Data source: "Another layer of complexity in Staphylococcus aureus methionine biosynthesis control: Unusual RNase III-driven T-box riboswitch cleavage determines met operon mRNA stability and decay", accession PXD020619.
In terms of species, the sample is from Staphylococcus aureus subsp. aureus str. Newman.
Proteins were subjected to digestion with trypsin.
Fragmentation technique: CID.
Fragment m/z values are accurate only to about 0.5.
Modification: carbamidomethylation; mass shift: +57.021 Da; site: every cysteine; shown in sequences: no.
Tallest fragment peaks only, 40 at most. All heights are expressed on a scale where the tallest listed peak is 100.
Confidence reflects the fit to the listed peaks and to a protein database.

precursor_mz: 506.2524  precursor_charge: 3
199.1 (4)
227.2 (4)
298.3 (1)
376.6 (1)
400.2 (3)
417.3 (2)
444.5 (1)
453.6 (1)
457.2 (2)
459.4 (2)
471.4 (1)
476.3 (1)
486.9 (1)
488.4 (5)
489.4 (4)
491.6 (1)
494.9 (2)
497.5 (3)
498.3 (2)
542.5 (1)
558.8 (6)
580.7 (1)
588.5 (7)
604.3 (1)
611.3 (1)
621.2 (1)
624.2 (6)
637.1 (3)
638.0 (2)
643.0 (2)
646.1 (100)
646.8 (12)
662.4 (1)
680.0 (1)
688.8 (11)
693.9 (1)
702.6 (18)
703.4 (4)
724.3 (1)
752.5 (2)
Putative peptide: ILDYVNHFDSQR[Label:13C(6)15N(4)] (0.99)
Modified residues: a heavy SILAC label on R12 | Formula: C61[13C]6H99N15[15N]4O21 | Mass error: +0.5 ppm | Share of listed intensity explained: 59% | Backbone bonds with an ion: 3 of 11 | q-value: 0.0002 | Protein match: Glycosyl transferase, group 1 family protein (NWMN_0527, A0A0H3KB58) | Residues: 121-132 | Observed mass: 1515.735 Da | Stretches of unproven order: Y4-R12
Ion assignments:
646.1: y10^2
702.6: y11^2
588.5: y9^2
199.1: a2
227.2: b2